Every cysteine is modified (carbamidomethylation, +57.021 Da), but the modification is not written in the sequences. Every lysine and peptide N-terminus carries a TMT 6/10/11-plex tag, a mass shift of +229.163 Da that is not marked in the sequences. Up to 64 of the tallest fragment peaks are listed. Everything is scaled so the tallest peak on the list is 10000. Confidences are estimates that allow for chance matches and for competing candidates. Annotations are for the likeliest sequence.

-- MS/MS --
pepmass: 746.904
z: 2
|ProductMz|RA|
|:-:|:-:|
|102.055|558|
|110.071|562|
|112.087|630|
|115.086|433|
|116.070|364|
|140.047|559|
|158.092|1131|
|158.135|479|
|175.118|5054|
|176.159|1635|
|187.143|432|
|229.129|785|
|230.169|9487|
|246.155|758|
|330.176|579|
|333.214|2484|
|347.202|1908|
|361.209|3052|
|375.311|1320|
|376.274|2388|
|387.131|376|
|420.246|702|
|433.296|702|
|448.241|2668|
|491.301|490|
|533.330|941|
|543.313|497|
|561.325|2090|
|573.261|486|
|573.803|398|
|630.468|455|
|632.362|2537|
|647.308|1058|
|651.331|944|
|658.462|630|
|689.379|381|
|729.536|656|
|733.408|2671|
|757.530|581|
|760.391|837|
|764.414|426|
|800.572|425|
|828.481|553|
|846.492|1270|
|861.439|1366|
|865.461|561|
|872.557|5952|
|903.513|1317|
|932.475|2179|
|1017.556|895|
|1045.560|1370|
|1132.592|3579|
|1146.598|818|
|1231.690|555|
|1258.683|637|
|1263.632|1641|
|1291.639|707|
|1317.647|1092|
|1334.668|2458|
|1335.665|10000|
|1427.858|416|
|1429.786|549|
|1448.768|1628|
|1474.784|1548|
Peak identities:
whole tag: 230.169
y1: 175.118
y11: 1132.592
b1: 361.209
b5: 733.408
b2: 448.241
b4: 632.362
a1: 333.214
y9: 932.475
b3: 561.325
y3: 347.202
y10: 1045.560
y8: 861.439
b7: 903.513
b6: 846.492
y1-NH3: 158.092
y6: 647.308
a3: 533.330
b8: 1017.556
y7: 760.391
b9: 1146.598
y2-NH3: 229.129
y2: 246.155
a2: 420.246
Imm-R-NH3: 112.087
y3-NH3: 330.176
Imm-E: 102.055
b6-H2O: 828.481
b3-H2O: 543.313
y5-NH3: 573.261
Best match: MSLATLGNETAR
Chance of being right: 99%
Close rivals: none close
Chemical formula: C59[13C]4H110N17[15N]O21S; Monoisotopic mass: 1491.7918 Da; Share of listed intensity explained: 56%; Cleavages seen: 11 of 11; Species: Nematostella vectensis; Precursor neutral mass: 1491.793 Da

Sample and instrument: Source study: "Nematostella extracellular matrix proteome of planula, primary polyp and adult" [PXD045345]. Species sampled: Nematostella vectensis. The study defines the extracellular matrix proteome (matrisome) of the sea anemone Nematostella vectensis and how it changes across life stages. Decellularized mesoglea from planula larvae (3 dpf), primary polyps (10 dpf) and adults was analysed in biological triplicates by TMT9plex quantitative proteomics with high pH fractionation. Conditions of this sample: material: decellularized mesoglea (extracellular matrix). The protease here was trypsin. Note that the instrument was Q Exactive.